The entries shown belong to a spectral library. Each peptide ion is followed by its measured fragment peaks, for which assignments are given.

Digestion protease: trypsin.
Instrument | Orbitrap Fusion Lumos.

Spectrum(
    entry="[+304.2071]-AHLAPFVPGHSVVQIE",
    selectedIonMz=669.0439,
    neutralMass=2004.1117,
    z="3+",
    masses=[513.3101, 697.4311, 349.2191, 257.1588, 313.7007, 626.3944, 376.2515, 226.8214, 705.3663, 245.1280, 577.3079, 1040.6212, 110.0711, 460.2292, 243.1612, 217.1333, 478.2394, 379.1717, 965.5021, 485.3143, 457.2827, 1048.5579, 344.1970, 473.5993, 148.0600, 471.2808, 598.4005, 750.4252, 709.8965, 261.1439, 920.4963, 299.7033, 361.6832, 292.1398, 941.5483, 451.3189, 666.3801, 821.4278, 818.4462, 361.1616, 467.5954, 397.7473, 559.2953, 506.8186, 549.3135, 450.2462, 411.2183, 520.8149, 635.3282, 500.6205, 687.3577, 700.8924, 704.3521, 722.3590, 264.1450, 512.3075, 808.9651, 759.4313, 803.4204, 948.4850, 652.3801, 1308.7010, 947.4863, 1064.5762, 937.5223, 811.4315, 1194.6970, 1012.6310, 802.0905, 902.4820, 1175.6549, 892.4865, 1031.5349, 1925.4840, 1161.6458, 925.1559],
    heights=[100, 60, 59, 52, 52, 43, 37, 36, 25, 23, 22, 21, 17, 17, 16, 15, 14, 14, 13, 12, 12, 12, 12, 11, 10, 10, 10, 10, 10, 10, 9, 9, 9, 9, 8, 8, 8, 8, 8, 8, 8, 7, 7, 7, 7, 7, 7, 6, 6, 6, 6, 6, 6, 6, 5, 5, 5, 5, 4, 4, 4, 4, 3, 3, 3, 2, 2, 2, 2, 2, 2, 2, 2, 2, 2, 1],
    assignment=["b2", "b4", "b4^2", "b2^2", "b3^2", "b3", "b1", "", "", "int(PF)", "int(PGHSVV)", "b7", "immonium H", "", "", "int(PF-CO)", "int(PGHSV)", "int(PGHS)", "y9", "a2", "", "", "int(PFV)", "", "y1", "b6^2", "a3", "b12-H2O^2", "b11^2", "y2", "", "", "", "int(PGH)", "b6", "", "b10^2", "", "", "", "", "b5^2", "", "", "", "", "", "b7^2", "int(PFVPGH)", "", "", "b11-H2O^2", "", "", "", "", "b13^2", "b12^2", "", "y9-NH3", "", "y12", "y9-H2O", "y10", "", "y7", "b9", "a7", "", "", "", "", "", "", "", ""]
)
Match confidence: 99%

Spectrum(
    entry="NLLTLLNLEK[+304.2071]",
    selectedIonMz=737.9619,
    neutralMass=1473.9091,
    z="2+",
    masses=[226.8215, 451.3184, 807.4844, 228.1337, 424.2547, 580.3621, 341.2168, 920.5790, 693.4437, 745.3451, 200.1388, 831.4470, 442.2632, 215.1381, 1033.6588, 714.3726, 562.3526, 537.3337, 477.0152, 605.3933, 425.2322, 590.6756, 259.0587, 407.7249, 262.3177, 407.2250, 198.5198, 476.3545, 296.9510, 614.3806, 204.1472, 267.2277],
    heights=[100, 34, 25, 25, 23, 21, 18, 17, 16, 14, 12, 11, 9, 9, 8, 8, 8, 7, 7, 7, 7, 7, 7, 7, 7, 7, 6, 6, 6, 6, 6, 6],
    assignment=["", "y1", "y4", "b2", "b4-H2O", "y2", "b3", "y5", "y3", "", "a2", "", "b4", "int(LT)", "y6", "", "y2-H2O", "b5-H2O", "", "", "b4-NH3", "", "", "", "", "", "", "", "", "", "", ""]
)
Match confidence: 99%

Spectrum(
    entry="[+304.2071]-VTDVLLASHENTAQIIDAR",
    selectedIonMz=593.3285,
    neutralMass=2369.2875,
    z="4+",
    masses=[451.3186, 246.1553, 620.3559, 719.4243, 226.8133, 226.8297, 355.0689, 715.4080, 587.3486, 605.3922, 474.2649, 832.5071, 361.1822, 783.9276, 305.2143, 536.8010, 285.0093, 685.3863, 862.4572, 230.1692, 299.0604, 517.3668, 404.2817, 742.4045, 418.2976, 698.3835, 1016.6260, 239.0943, 548.3724, 828.4475, 388.2872, 575.3826, 175.1184, 793.4283, 819.9418, 183.1491, 110.0709, 274.6896, 373.0652, 745.2269, 1130.5778, 1042.4873, 697.3928, 522.3557, 1001.5439, 619.3584, 221.0838, 611.8571, 1002.5336, 945.5902, 1103.6555, 349.2024, 819.4430, 416.7563, 339.0758, 2340.7080, 2167.9048, 354.1382, 1155.8584, 825.3767, 473.3016, 464.1858, 326.1708, 415.0349],
    heights=[100, 74, 68, 60, 43, 36, 35, 31, 29, 28, 27, 25, 24, 23, 19, 17, 17, 16, 15, 15, 14, 14, 13, 13, 11, 11, 11, 10, 10, 10, 10, 9, 9, 8, 8, 8, 8, 8, 8, 8, 7, 7, 7, 7, 6, 6, 6, 6, 6, 5, 5, 5, 5, 5, 5, 4, 4, 4, 4, 4, 4, 4, 4, 3],
    assignment=["", "y2", "b3", "b4", "", "", "", "y6", "y5", "", "y4", "b5", "y3", "b12-H2O^2", "intact tag", "", "", "b10^2", "", "", "", "", "b1", "b11^2", "", "y6-NH3", "b7", "", "", "b13^2", "", "", "y1", "", "b13-NH3^2", "", "immonium H", "", "", "", "y10", "", "y6-H2O", "", "y9", "", "", "b9-H2O^2", "", "b6", "b8", "y6-H2O^2", "b13-H2O^2", "", "", "", "", "int(SHE)", "", "", "", "", "", ""]
)
Match confidence: 99%